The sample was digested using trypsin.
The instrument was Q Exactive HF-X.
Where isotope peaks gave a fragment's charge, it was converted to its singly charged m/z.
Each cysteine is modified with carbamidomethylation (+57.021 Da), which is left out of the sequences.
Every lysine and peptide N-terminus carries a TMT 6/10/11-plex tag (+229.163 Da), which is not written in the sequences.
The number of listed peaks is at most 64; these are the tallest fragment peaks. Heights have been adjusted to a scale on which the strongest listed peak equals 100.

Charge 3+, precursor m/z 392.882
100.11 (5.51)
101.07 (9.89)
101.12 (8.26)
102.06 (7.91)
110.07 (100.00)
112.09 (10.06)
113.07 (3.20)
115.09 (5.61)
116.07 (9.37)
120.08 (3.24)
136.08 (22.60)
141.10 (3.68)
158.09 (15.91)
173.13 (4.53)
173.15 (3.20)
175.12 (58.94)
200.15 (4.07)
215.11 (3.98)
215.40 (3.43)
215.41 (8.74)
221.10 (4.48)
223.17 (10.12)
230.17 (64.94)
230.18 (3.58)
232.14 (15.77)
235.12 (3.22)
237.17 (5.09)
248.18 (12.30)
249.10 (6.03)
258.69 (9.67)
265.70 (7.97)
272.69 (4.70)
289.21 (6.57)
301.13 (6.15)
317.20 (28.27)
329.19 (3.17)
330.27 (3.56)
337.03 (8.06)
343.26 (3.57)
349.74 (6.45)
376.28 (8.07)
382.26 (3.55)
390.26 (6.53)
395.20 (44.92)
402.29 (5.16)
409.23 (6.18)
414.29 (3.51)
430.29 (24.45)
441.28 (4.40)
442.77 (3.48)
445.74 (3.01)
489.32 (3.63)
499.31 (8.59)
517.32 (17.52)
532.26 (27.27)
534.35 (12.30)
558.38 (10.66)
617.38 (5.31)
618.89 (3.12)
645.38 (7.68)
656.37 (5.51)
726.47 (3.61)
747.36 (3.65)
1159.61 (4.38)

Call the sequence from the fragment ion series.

For the precursor at m/z 392.882 in charge state 3+, the neutral mass is 1175.624 Da.

With water plus a proton (19.018) as the starting point, the y ladder from the C-terminus reads:
y1 175.12: +156.10 = R
y2 232.14: +57.02 = G
y3 395.20: +163.06 = Y
y4 532.26: +137.06 = H
y6 747.36: +215.10 = a mass that would fit N + T, or Q + S
From the last y ion to the whole peptide (MH+): 429.27 = a mass that would fit L/I + S, or T + V, after taking off the terminal +229.16

From a start of one proton (1.007), the b ions read from the N-terminal end:
b1 317.20: +316.19 = S with the terminal +229.16
b2 430.29: +113.09 = L/I
b3 517.32: +87.03 = S
b4 645.38: +128.06 = Q

The matched peptide reads SLSQHYGR and has a calculated mass of 1175.625 Da. The mass differences alone cannot distinguish L from I.

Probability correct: 99%
Peak annotations: 175.12 [y1], 232.14 [y2], 395.20 [y3], 532.26 [y4], 747.36 [y6], 317.20 [b1], 430.29 [b2], 517.32 [b3], 645.38 [b4], 158.09 [y1-NH3], 215.11 [y2-NH3], 499.31 [b3-H2O], 289.21 [a1], 402.29 [a2], 489.32 [a3], 617.38 [a4], 301.13 [internal-HY], 101.07 [immonium Q], 110.07 [immonium H], 112.09 [immonium R-NH3], 136.08 [immonium Y], 230.17 [intact tag]